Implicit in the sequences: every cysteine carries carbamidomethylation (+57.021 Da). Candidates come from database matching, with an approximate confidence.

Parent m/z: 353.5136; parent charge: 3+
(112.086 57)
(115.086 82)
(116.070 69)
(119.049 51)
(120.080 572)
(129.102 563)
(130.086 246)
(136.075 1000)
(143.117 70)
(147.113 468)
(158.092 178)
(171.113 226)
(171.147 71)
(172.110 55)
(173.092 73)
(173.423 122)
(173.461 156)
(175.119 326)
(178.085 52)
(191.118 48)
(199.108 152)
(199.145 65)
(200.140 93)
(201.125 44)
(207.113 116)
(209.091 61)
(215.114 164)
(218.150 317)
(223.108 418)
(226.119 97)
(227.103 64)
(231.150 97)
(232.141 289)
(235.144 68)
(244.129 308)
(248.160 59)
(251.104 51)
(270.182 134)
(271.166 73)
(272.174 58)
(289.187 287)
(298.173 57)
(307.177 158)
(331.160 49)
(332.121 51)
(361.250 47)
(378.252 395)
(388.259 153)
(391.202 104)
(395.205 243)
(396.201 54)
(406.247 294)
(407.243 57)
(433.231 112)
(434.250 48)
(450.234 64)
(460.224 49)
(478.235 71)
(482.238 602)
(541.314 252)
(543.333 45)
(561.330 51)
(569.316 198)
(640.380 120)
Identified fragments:
175.12  y1 +R
232.14  y2 +G
395.21  y3 +Y
482.24  y4 +S
244.13  b2 +KD
331.16  b3 +S
478.24  b4 +F
158.09  y1-NH3
215.11  y2-NH3
226.12  b2-H2O
227.10  b2-NH3
460.22  b4-H2O
450.23  a4
112.09  imm. R-NH3
120.08  imm. F
136.08  imm. Y
Interpretation: KDSFVSYGR
Confidence: 0.99
Monoisotopic mass: 1057.5193 Da; Backbone bonds with an ion: 7 of 8; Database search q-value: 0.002; From protein: Alanine racemase (alr, Q8RGA2); Organism: Fusobacterium nucleatum; Measured neutral mass: 1057.519 Da

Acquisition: Sample organism: Fusobacterium nucleatum subsp. nucleatum ATCC 23726. Conditions of this sample: strain: ATCC 23726. Proteolysis was carried out with trypsin. For these measurements the instrument was Orbitrap Fusion and fragmentation was done by HCD.